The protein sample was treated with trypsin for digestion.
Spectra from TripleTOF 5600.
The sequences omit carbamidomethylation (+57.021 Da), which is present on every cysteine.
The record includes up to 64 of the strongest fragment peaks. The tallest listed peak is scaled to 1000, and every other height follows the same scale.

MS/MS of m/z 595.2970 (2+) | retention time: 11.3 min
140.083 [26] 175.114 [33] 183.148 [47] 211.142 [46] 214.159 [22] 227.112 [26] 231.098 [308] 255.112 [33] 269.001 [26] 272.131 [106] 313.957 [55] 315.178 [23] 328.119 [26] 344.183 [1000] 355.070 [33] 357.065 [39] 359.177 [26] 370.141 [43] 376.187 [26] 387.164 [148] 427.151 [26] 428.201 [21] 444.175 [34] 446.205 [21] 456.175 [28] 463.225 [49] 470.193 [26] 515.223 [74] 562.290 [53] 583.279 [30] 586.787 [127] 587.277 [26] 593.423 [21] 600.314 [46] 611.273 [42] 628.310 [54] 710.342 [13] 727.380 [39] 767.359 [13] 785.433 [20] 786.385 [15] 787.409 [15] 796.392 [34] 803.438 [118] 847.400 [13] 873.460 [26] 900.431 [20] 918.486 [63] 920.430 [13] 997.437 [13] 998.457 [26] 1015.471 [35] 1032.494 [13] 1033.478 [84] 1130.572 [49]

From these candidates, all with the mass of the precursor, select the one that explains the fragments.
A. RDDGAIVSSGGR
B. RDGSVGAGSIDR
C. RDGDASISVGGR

Answer: A
Series b and y, matched ions: 12 for A, 3 for B and 5 for C.

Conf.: 0.99
Fragment ions: 255.11 b2-NH3+ | 272.13 b2+ | 370.14 b3-NH3+ | 376.19 y4+ | 387.16 b3+ | 427.15 b4-NH3+ | 444.18 b4+ | 446.21 y5-NH3+ | 463.23 y5+ | 515.22 b5+ | 562.29 y6+ | 586.79 precursor-NH3++ | 611.27 b6-NH3+ | 628.31 b6+ | 710.34 b7-NH3+ | 727.38 b7+ | 785.43 y9-H2O+ | 796.39 b8-H2O+ | 803.44 y9+ | 998.46 b11-NH3+ | 1015.47 b11+ | 1033.48 y11+